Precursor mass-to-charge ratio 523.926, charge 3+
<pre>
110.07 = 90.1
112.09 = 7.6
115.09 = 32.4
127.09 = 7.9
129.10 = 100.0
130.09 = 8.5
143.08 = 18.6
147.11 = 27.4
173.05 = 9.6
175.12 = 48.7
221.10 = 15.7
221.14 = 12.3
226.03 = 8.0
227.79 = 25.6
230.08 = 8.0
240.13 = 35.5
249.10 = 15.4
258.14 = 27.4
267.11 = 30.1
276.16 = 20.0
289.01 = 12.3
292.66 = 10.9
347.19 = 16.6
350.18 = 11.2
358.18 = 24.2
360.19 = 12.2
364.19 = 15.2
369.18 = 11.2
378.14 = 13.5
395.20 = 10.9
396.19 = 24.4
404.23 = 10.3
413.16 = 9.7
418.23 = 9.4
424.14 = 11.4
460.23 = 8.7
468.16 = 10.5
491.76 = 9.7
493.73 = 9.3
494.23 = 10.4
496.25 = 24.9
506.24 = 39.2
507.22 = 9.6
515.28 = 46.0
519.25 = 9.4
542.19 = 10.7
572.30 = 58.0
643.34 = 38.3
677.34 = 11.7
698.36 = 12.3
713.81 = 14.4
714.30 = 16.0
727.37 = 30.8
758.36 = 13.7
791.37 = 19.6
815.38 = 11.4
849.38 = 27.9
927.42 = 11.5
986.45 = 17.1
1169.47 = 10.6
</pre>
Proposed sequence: LKGGGGGGGGGGDAGPAAEK
Match confidence: almost certain, 99%
Formula: C63H104N22O25 | Calculated mass: 1568.7543 Da | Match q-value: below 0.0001 | Protein match: Alpha-1,2-mannosyltransferase ALG9 (Alg9, Q8VDI9) | Residues: 10-29
Peak identities:
<pre>
110.07 = 90.1 none
112.09 = 7.6 none
115.09 = 32.4 none
127.09 = 7.9 none
129.10 = 100.0 y1-H2O
130.09 = 8.5 y1-NH3
143.08 = 18.6 none
147.11 = 27.4 y1
173.05 = 9.6 none
175.12 = 48.7 none
221.10 = 15.7 none
221.14 = 12.3 none
226.03 = 8.0 none
227.79 = 25.6 none
230.08 = 8.0 none
240.13 = 35.5 PAA internal
249.10 = 15.4 none
258.14 = 27.4 y5++
267.11 = 30.1 none
276.16 = 20.0 y2
289.01 = 12.3 none
292.66 = 10.9 b8++
347.19 = 16.6 y3
350.18 = 11.2 none
358.18 = 24.2 none
360.19 = 12.2 none
364.19 = 15.2 none
369.18 = 11.2 PAAE internal
378.14 = 13.5 none
395.20 = 10.9 none
396.19 = 24.4 none
404.23 = 10.3 none
413.16 = 9.7 none
418.23 = 9.4 y4
424.14 = 11.4 none
460.23 = 8.7 none
468.16 = 10.5 none
491.76 = 9.7 none
493.73 = 9.3 y12++
494.23 = 10.4 none
496.25 = 24.9 none
506.24 = 39.2 none
507.22 = 9.6 none
515.28 = 46.0 y5
519.25 = 9.4 b15-H2O++
542.19 = 10.7 none
572.30 = 58.0 y6
643.34 = 38.3 y7
677.34 = 11.7 none
698.36 = 12.3 b10
713.81 = 14.4 none
714.30 = 16.0 none
727.37 = 30.8 none
758.36 = 13.7 y8
791.37 = 19.6 none
815.38 = 11.4 y9
849.38 = 27.9 none
927.42 = 11.5 b13
986.45 = 17.1 y12
1169.47 = 10.6 none
</pre>

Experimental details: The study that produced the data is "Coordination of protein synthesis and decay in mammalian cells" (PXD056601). Sample source (organism): Mus musculus. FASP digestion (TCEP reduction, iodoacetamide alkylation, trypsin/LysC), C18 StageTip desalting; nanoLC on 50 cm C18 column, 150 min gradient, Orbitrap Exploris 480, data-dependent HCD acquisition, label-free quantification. Digestion: trypsin. The instrument in this experiment was Orbitrap Exploris 480; ions were fragmented by HCD.